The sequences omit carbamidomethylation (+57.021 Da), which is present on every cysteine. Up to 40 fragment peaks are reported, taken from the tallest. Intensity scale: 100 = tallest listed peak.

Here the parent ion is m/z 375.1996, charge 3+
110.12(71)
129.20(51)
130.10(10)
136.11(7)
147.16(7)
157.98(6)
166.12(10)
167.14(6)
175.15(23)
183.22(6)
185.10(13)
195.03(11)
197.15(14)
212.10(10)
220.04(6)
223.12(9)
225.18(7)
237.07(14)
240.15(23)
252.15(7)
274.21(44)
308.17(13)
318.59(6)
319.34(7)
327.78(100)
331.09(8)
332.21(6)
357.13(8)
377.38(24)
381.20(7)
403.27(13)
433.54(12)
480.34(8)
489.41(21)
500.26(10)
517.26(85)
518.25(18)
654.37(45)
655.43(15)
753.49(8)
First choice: EQLVHNEVR [99%]
Mods: none
Molecular formula: C47H78N16O16
Precursor error: -1.1 ppm
Cleavages seen: 6 of 8
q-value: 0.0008
From protein: Obscurin (OBSCN, Q5VST9)
Protein's organism: Homo sapiens
Observed mass: 1122.577 Da
Order not shown by the fragments: E1-L3
Peak labels:
110.12(71) [H immonium]
129.20(51) [unassigned]
130.10(10) [unassigned]
136.11(7) [unassigned]
147.16(7) [unassigned]
157.98(6) [unassigned]
166.12(10) [unassigned]
167.14(6) [unassigned]
175.15(23) [y1]
183.22(6) [unassigned]
185.10(13) [unassigned]
195.03(11) [unassigned]
197.15(14) [unassigned]
212.10(10) [unassigned]
220.04(6) [unassigned]
223.12(9) [unassigned]
225.18(7) [unassigned]
237.07(14) [unassigned]
240.15(23) [b2-H2O]
252.15(7) [y6 3+]
274.21(44) [y2]
308.17(13) [unassigned]
318.59(6) [unassigned]
319.34(7) [unassigned]
327.78(100) [y5 2+]
331.09(8) [unassigned]
332.21(6) [unassigned]
357.13(8) [unassigned]
377.38(24) [y6 2+]
381.20(7) [unassigned]
403.27(13) [y3]
433.54(12) [unassigned]
480.34(8) [unassigned]
489.41(21) [unassigned]
500.26(10) [y4-NH3]
517.26(85) [y4]
518.25(18) [y4 M+1]
654.37(45) [y5]
655.43(15) [y5 M+1]
753.49(8) [y6]

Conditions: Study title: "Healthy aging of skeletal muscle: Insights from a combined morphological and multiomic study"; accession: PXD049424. Biological source: Homo sapiens. The sample: material: skeletal muscle biopsy; clinical group: healthy (no neuromuscular disorder); extract: whole tissue protein lysate, tryptic digest. Proteins were proteolysed with trypsin. Fragmentation by HCD; spectra measured on Orbitrap Fusion Lumos. MS2 resolution: low (0.5 m/z tolerance).